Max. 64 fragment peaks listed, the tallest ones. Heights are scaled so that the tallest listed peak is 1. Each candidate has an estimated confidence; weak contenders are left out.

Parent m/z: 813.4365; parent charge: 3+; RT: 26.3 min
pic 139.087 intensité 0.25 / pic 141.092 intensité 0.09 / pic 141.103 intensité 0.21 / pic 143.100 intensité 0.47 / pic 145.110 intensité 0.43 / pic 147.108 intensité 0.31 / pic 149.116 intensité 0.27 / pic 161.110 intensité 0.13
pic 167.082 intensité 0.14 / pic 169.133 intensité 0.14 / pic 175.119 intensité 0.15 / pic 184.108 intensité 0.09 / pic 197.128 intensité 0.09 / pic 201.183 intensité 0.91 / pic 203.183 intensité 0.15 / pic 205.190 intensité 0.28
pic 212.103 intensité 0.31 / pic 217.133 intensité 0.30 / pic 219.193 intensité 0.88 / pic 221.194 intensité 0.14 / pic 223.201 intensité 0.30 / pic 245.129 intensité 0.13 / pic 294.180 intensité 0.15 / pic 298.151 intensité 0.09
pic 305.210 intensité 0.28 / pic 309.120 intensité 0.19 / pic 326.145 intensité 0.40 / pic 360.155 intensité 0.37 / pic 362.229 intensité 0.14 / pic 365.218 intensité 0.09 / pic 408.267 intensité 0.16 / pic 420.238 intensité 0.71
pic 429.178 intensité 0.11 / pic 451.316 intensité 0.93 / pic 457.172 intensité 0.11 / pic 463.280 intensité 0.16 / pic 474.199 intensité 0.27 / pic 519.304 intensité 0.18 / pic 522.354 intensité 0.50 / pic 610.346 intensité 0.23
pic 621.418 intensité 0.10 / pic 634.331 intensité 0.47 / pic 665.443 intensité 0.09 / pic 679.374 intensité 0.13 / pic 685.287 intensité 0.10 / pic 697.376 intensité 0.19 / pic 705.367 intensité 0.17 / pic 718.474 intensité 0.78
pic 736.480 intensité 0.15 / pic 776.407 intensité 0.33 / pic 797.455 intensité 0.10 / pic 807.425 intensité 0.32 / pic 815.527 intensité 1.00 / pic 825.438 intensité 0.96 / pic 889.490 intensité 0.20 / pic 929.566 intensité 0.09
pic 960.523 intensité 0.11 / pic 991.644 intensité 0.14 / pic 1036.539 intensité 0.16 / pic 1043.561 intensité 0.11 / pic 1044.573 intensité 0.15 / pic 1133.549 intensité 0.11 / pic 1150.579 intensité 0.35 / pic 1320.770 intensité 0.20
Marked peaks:
451.316	y1+
522.354	y2+
621.418	y3+
718.474	y4+
815.527	y5+
408.267	y5++
929.566	y6+
807.425	y12++
362.229	b1+
463.280	b2+
610.346	b3+
697.376	b4+
825.438	b5+
1036.539	b7+
1150.579	b8+
679.374	b4-H2O+
1133.549	b8-NH3+
294.180	internal PPV
326.145	internal PNN
360.155	internal PFD
365.218	internal PPVA
474.199	internal NPFD
685.287	internal PNNPFD
305.210	tag ion
Candidate peptides:
1. (itraq8)-GTFSQPNNPFDNPPVAK(itraq8) | 99%
Formula: C96[13C]14H168N28[15N]2O32
Calculated mass: 2437.2851 Da
Explained intensity: 45%
Bond coverage: 13 of 16
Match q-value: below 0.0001
Precursor neutral mass: 2437.288 Da
Stretches of unproven order: P6-N7, P9-D11

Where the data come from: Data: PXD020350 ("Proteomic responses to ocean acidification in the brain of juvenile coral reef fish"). Source species: Acanthochromis polyacanthus. Sample conditions: material: whole brain; time: juvenile, 5 weeks old; extract: protein, tryptic peptides, SCX fractionated; mixed channels: control and elevated CO2 (short-term, long-term, inter-generational) for sensitive and tolerant parental phenotypes. Proteins were subjected to digestion with trypsin. The mass spectrometer used for acquisition was Q Exactive HF.